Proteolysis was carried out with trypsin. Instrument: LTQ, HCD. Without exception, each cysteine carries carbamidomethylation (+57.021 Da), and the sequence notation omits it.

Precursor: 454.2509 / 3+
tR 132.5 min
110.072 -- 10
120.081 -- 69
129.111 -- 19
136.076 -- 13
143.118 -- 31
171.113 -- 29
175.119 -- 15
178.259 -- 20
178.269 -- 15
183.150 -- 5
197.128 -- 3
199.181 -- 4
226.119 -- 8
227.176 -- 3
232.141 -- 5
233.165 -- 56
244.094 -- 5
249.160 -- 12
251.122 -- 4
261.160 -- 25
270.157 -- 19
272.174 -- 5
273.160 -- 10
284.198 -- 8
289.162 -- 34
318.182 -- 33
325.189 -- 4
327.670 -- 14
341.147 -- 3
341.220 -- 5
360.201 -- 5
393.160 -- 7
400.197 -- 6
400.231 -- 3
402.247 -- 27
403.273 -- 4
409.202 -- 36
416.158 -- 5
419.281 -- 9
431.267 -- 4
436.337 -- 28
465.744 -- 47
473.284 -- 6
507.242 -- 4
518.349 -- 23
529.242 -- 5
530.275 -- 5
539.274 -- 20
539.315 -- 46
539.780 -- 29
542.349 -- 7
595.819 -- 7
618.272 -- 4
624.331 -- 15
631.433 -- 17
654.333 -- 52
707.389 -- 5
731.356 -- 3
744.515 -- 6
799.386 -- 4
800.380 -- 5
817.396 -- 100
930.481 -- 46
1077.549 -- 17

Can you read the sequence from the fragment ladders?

The 3+ precursor ion, m/z 454.2509, has neutral mass 1359.731 Da.

Beginning at water plus a proton (19.018), read the y ions from the C-terminus:
y1 175.119: +156.101 = R
y2 232.141: +57.022 = G
y3 289.162: +57.021 = G
y4 402.247: +113.085 = L/I
y6 654.333: +252.086 = a gap that may be D + H (this step gives no order)
y7 817.396: +163.063 = Y
y8 930.481: +113.085 = L/I
y9 1077.549: +147.068 = F
From the end of the y ladder to the whole peptide (MH+): 283.19 = a stretch of undetermined residues

Reading from the N-terminal end, the b series starts at a proton (1.007):
b2 171.113: +170.106 = a gap that may be A + V, or G + L/I (this step gives no order)
b3 284.198: +113.085 = L/I
b4 431.267: +147.069 = F

That gives [170.106 Da]LFLY[252.086 Da]LGGR; these steps do not settle the rest. Leu and Ile weigh the same, so both are written L.

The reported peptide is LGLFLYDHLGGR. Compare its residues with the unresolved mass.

- LG: calculated 170.106, observed 170.106
- DH: calculated 252.086, observed 252.086
The peptide's calculated mass is 1359.730 Da.

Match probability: 99%
Explained peaks:
  175.119 y1 +R
  232.141 y2 +G
  289.162 y3 +G
  402.247 y4 +L
  270.157 y5++ +H
  654.333 y6 +D
  327.670 y6++
  817.396 y7 +Y
  409.202 y7++
  930.481 y8 +L
  465.744 y8++
  1077.549 y9 +F
  539.274 y9++
  595.819 y10++ +L
  624.331 y11++ +G
  171.113 b2 +LG
  284.198 b3 +L
  431.267 b4 +F
  799.386 y7-H2O
  400.197 y7-H2O++
  530.275 y9-H2O++
  143.118 a2
  403.273 a4
  233.165 internal-LF-CO
  261.160 internal-LF
  318.182 internal-GLF
  416.158 internal-YDH
  529.242 internal-LYDH
  110.072 H immonium
  120.081 F immonium
  136.076 Y immonium